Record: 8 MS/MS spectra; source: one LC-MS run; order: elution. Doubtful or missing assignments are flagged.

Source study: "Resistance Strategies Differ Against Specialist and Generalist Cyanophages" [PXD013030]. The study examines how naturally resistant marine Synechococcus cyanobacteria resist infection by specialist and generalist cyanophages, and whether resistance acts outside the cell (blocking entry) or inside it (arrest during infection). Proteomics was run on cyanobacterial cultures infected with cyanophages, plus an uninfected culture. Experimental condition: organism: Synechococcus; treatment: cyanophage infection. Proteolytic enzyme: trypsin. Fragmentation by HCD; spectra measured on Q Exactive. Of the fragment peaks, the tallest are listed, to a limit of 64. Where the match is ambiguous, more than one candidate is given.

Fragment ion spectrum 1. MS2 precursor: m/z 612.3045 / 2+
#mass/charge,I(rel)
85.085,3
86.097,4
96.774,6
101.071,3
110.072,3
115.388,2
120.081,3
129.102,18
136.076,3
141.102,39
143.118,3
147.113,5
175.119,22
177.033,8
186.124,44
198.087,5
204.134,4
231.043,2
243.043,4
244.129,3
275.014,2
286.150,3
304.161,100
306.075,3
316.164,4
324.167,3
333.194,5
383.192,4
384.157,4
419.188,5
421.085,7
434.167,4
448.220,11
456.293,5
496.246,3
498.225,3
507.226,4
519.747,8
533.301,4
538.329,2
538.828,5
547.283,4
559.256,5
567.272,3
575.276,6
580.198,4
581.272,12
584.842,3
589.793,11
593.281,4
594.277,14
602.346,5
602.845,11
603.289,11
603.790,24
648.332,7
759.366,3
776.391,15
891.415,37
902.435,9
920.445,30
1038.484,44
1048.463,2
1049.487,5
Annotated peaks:
| m/z | ion |
|---|---|
| 175.12 | y1 |
| 304.16 | y2 |
| 419.19 | y3 |
| 547.28 | y4 |
| 648.33 | y5 |
| 776.39 | y6 |
| 891.42 | y7 |
| 1038.48 | y8 |
| 519.75 | y8²⁺ |
| 186.12 | b1 |
| 333.19 | b2 |
| 448.22 | b3 |
| 920.45 | b7 |
| 1049.49 | b8 |
| 286.15 | y2-H2O |
| 759.37 | y6-NH3 |
| 316.16 | b2-NH3 |
| 559.26 | b4-NH3 |
| 902.44 | b7-H2O |
| 603.79 | p-NH3²⁺ |
| 244.13 | int(KD) |
| 101.07 | imm. Q |
| 120.08 | imm. F |
Peptide: (+57.02)-KFDQTKDER
Estimated confidence: 0.55
Not ruled out: K(+57.02)FDQTKDER - 0.35
The site of the modification is ambiguous.

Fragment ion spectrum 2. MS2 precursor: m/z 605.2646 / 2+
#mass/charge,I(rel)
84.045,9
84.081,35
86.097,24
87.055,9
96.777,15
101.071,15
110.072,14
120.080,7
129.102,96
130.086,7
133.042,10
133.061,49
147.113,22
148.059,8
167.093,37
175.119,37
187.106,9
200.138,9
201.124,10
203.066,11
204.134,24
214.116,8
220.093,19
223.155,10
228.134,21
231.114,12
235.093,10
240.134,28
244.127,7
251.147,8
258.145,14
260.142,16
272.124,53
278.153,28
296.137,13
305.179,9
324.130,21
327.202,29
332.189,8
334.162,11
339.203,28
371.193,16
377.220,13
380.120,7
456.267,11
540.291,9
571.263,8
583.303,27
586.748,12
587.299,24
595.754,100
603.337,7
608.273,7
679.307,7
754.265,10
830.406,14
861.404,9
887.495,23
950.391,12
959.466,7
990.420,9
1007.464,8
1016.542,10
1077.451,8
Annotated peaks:
| m/z | ion |
|---|---|
| 133.06 | y1 |
| 220.09 | y2 |
| 380.12 | y3 |
| 754.27 | y7 |
| 950.39 | y9 |
| 260.14 | b2 |
| 456.27 | b4 |
| 830.41 | b8 |
| 990.42 | b9 |
| 1077.45 | b10 |
| 203.07 | y2-NH3 |
| 540.29 | b5-NH3 |
| 84.08 | imm. K-NH3 |
| 87.06 | imm. N |
| 133.04 | imm. C(cam) |
Peptide: KMPVTTGDC(+57.02)SN
Estimated confidence: 0.70

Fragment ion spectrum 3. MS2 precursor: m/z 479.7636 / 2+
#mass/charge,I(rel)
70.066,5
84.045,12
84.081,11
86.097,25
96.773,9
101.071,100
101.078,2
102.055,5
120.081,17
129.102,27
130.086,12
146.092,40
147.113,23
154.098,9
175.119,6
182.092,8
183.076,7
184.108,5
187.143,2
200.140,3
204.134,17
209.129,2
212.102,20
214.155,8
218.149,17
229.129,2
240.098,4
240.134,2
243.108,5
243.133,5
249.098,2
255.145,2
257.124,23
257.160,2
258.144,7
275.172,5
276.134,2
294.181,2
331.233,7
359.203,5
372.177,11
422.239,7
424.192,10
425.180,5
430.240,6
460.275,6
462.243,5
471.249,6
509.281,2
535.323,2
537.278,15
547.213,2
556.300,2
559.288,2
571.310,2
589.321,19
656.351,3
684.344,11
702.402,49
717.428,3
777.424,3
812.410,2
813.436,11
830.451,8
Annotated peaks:
| m/z | ion |
|---|---|
| 147.11 | y1 |
| 218.15 | y2 |
| 331.23 | y3 |
| 460.28 | y4 |
| 589.32 | y5 |
| 702.40 | y6 |
| 257.12 | b2 |
| 812.41 | b7 |
| 129.10 | y1-H2O |
| 130.09 | y1-NH3 |
| 200.14 | y2-H2O |
| 571.31 | y5-H2O |
| 813.44 | y7-NH3 |
| 240.10 | b2-NH3 |
| 101.07 | a1 |
| 229.13 | a2 |
| 471.25 | p-NH3²⁺ |
| 243.13 | int(LE) |
| 372.18 | int(LEE) |
| 84.05 | imm. E-H2O |
| 84.08 | imm. K-NH3 |
| 86.10 | imm. L/I |
| 102.06 | imm. E |
Peptide: (+57.02)-AQLEEIAK
Estimated confidence: 0.70

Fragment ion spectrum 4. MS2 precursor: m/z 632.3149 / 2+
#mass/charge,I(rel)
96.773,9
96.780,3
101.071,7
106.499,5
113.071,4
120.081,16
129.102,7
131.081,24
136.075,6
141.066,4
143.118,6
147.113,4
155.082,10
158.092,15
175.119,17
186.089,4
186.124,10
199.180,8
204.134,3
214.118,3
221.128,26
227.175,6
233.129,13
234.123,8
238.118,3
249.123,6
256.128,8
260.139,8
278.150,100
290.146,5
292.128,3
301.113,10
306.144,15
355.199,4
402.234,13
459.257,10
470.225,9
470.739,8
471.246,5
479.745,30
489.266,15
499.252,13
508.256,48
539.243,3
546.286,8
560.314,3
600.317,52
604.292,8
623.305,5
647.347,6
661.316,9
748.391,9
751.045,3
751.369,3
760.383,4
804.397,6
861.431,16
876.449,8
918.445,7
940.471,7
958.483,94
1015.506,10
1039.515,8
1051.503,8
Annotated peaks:
| m/z | ion |
|---|---|
| 147.11 | y1 |
| 402.23 | y4 |
| 489.27 | y5 |
| 604.29 | y6 |
| 861.43 | y9 |
| 958.48 | y10 |
| 479.75 | y10²⁺ |
| 306.14 | b2 |
| 129.10 | y1-H2O |
| 940.47 | y10-H2O |
| 470.74 | y10-H2O²⁺ |
| 131.08 | a1 |
| 278.15 | a2 |
| 623.31 | p-H2O²⁺ |
| 155.08 | int(PG) |
| 238.12 | int(PGT-H2O) |
| 256.13 | int(PGT) |
| 355.20 | int(PGTV) |
| 470.23 | int(PGTVD) |
| 120.08 | imm. F |
Peptide: (+57.02)-TFPGTVDSPGTK
Estimated confidence: 0.70

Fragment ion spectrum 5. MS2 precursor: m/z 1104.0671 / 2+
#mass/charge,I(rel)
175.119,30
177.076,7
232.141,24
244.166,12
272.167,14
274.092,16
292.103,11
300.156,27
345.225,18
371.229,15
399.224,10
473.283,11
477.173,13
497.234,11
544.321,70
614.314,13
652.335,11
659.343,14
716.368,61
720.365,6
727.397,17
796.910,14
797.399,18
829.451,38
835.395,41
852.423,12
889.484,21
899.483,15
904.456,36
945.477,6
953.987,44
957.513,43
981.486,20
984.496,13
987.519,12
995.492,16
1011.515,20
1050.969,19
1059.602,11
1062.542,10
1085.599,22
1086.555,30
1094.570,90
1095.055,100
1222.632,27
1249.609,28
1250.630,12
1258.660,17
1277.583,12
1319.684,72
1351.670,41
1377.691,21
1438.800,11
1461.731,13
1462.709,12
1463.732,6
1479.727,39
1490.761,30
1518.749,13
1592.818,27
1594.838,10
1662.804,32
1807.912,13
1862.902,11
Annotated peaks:
| m/z | ion |
|---|---|
| 175.12 | y1 |
| 232.14 | y2 |
| 345.23 | y3 |
| 473.28 | y4 |
| 544.32 | y5 |
| 659.34 | y6 |
| 716.37 | y7 |
| 829.45 | y8 |
| 957.51 | y9 |
| 1094.57 | y10 |
| 1222.63 | y11 |
| 1351.67 | y12 |
| 1479.73 | y13 |
| 1592.82 | y14 |
| 796.91 | y14²⁺ |
| 1807.91 | y16 |
| 904.46 | y16²⁺ |
| 953.99 | y17²⁺ |
| 1011.52 | y18²⁺ |
| 300.16 | b3 |
| 399.22 | b4 |
| 614.31 | b6 |
| 727.40 | b7 |
| 984.50 | b9 |
| 1249.61 | b11 |
| 1377.69 | b12 |
| 1490.76 | b13 |
| 1662.80 | b15 |
| 1461.73 | y13-H2O |
| 1462.71 | y13-NH3 |
| 852.42 | y15-NH3²⁺ |
| 945.48 | y17-NH3²⁺ |
| 371.23 | a4 |
| 1095.06 | p-NH3²⁺ |
Peptide: ALDVSQLQEQHQLGDAQLGR as its M+1 isotope
Estimated confidence: 0.99
Theoretical neutral mass: 2205.1138 Da; Order not shown by the fragments: A1-L2, S5-Q6

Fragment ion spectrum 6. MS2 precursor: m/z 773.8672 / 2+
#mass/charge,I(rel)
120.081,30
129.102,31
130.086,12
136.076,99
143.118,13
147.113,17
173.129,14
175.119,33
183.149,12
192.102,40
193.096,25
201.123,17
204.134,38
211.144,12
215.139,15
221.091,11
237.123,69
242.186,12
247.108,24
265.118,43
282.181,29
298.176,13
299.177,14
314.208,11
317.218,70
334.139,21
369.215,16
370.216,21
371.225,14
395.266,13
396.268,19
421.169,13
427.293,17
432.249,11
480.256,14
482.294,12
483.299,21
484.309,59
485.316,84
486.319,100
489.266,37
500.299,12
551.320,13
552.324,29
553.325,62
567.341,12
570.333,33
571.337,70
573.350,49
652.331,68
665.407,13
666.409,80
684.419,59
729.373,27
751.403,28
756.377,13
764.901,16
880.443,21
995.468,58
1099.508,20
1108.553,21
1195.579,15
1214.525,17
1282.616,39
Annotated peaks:
| m/z | ion |
|---|---|
| 147.11 | y1 |
| 432.25 | y3 |
| 489.27 | y4 |
| 652.33 | y5 |
| 751.40 | y6 |
| 880.44 | y7 |
| 995.47 | y8 |
| 1108.55 | y9 |
| 1195.58 | y10 |
| 1282.62 | y11 |
| 265.12 | b2 |
| 129.10 | y1-H2O |
| 130.09 | y1-NH3 |
| 242.19 | y2-H2O |
| 247.11 | b2-H2O |
| 334.14 | b3-H2O |
| 421.17 | b4-H2O |
| 237.12 | a2 |
| 136.08 | imm. Y |
Peptide: YTSSLDEVYGD(+57.02)LK
Estimated confidence: 0.50
Not ruled out: YTSSLDEVYGDLK(+57.02) - 0.05
The site of the modification is ambiguous.

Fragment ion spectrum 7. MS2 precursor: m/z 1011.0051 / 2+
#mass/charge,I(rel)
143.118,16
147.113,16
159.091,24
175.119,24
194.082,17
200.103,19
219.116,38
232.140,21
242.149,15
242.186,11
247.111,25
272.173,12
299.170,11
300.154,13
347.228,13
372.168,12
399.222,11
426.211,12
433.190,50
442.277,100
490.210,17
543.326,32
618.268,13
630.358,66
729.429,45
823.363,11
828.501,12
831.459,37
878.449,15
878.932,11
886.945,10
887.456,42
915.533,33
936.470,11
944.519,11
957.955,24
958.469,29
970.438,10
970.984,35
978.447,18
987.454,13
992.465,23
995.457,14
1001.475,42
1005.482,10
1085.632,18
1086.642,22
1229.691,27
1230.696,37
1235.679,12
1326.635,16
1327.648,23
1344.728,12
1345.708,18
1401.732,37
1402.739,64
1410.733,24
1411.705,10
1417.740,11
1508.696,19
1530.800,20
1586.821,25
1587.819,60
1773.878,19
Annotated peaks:
| m/z | ion |
|---|---|
| 175.12 | y1 |
| 232.14 | y2 |
| 442.28 | y4 |
| 543.33 | y5 |
| 630.36 | y6 |
| 729.43 | y7 |
| 828.50 | y8 |
| 915.53 | y9 |
| 1085.63 | y11 |
| 1229.69 | y13 |
| 1344.73 | y14 |
| 1401.73 | y15 |
| 1586.82 | y17 |
| 886.95 | y18²⁺ |
| 936.47 | y19²⁺ |
| 247.11 | b2 |
| 433.19 | b3 |
| 490.21 | b4 |
| 618.27 | b5 |
| 878.45 | y18-NH3²⁺ |
| 426.21 | b4-CH4SO |
| 219.12 | a2 |
| 1001.48 | p-NH3²⁺ |
| 372.17 | int(WGQ) |
| 399.22 | int(STPL) |
| 159.09 | imm. W |
| 1086.64 | y11 isotope |
| 1230.70 | y13 isotope |
| 1402.74 | y15 isotope |
| 1587.82 | y17 isotope |
Peptide: M(+15.99)VWGQGDGSGLSVVSTPLGR as its M+2 isotope
Estimated confidence: 0.99
Theoretical neutral mass: 2017.9891 Da; Order not shown by the fragments: G8-S9, G10-L11, P17-L18

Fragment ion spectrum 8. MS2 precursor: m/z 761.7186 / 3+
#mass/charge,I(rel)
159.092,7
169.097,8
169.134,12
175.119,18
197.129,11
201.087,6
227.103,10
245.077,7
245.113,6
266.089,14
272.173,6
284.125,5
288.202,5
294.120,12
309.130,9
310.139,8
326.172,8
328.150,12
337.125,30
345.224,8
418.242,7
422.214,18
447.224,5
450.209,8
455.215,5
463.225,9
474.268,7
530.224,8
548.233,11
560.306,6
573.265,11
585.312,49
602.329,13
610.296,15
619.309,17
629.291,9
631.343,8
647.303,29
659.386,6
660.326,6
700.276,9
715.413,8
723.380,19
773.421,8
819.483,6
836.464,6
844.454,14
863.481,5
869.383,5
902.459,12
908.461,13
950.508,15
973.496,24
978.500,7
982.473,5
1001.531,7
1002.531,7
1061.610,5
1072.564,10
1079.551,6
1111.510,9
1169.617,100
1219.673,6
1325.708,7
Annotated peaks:
| m/z | ion |
|---|---|
| 175.12 | y1 |
| 288.20 | y2 |
| 660.33 | y5 |
| 773.42 | y6 |
| 902.46 | y7 |
| 1001.53 | y8 |
| 1072.56 | y9 |
| 1169.62 | y10 |
| 585.31 | y10²⁺ |
| 869.38 | b7 |
| 982.47 | b8 |
| 1111.51 | b9 |
| 1002.53 | y8 isotope |
Peptide: LHDC(+57.02)LETLEPAVELNEELR as its M+3 isotope
Estimated confidence: 0.99
Theoretical neutral mass: 2279.1104 Da; Order not shown by the fragments: L1-T7, N15-E17